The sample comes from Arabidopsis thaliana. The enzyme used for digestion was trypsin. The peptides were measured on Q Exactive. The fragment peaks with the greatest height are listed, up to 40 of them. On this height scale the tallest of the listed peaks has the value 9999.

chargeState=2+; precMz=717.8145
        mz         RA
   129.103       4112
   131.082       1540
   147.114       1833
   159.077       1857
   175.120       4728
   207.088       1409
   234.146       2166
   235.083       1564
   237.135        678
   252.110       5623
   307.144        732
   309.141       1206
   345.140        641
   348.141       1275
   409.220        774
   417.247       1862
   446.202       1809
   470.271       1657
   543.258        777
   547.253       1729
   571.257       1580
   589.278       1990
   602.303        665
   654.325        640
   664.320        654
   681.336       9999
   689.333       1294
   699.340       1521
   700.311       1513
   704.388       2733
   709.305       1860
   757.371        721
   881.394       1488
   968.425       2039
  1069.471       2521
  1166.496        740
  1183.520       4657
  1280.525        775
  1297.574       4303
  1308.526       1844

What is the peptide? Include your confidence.
#1 HNNTSYENYHR, secure, 99%

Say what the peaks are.
y1 = 175.120, b2-17 = 235.083, b2 = 252.110, b3-18 = 348.141, y4 = 589.278, y5-18 = 700.311, precursor-17^2+ = 709.305, y6 = 881.394, y7 = 968.425, y8 = 1069.471, y9-17 = 1166.496, y9 = 1183.520, y10-17 = 1280.525, y10 = 1297.574

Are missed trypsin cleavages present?
Zero missed sites.

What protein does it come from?
Pyruvate decarboxylase 2 (PDC2, Q9FFT4), residues 382 to 392 (other genes whose proteins hold it: 2).